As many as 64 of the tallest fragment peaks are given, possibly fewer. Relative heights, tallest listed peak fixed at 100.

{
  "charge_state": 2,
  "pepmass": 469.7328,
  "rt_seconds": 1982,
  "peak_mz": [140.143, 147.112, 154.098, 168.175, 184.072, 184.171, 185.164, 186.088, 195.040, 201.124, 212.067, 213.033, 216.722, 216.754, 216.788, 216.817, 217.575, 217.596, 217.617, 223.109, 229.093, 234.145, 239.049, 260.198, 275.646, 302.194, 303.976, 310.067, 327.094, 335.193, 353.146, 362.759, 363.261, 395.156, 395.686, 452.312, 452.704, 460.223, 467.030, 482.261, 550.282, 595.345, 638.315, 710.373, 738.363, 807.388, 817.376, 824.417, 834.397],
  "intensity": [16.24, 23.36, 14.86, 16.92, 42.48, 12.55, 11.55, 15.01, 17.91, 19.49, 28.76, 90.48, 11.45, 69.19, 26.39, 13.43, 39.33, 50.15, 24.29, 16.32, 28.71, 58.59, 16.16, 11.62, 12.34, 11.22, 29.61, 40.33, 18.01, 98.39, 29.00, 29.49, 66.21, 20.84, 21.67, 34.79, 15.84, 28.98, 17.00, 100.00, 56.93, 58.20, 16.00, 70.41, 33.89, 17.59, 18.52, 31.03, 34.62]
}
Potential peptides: {"NNDLFTSK": "near certain, 99%"}
Modifications: none | Formula: C40H63N11O15 | Error: +0.6 ppm | Matched intensity: 34% | Source protein: Serotransferrin (tfa, B8JL43) | Location: 608-615 | Species: Danio rerio | Observed mass: 937.451 Da | Order taken from the database: none
Fragment annotation: 482.26: y4 | 335.19: y3 | 710.37: y6 | 234.15: y2 | 595.35: y5 | 824.42: y7 | 212.07: b2-NH3 | 229.09: b2 | 147.11: y1 | 327.09: b3-NH3 | 807.39: y7-NH3

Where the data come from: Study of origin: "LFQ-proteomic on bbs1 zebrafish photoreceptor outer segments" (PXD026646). The sample was obtained from Danio rerio. Sample conditions: material: photoreceptor outer segments (retina); genotype: wild type sibling; time: adult, 5 months; extract: sucrose gradient enriched outer segments. The enzyme used for digestion was trypsin. Measured on Q Exactive HF (HCD).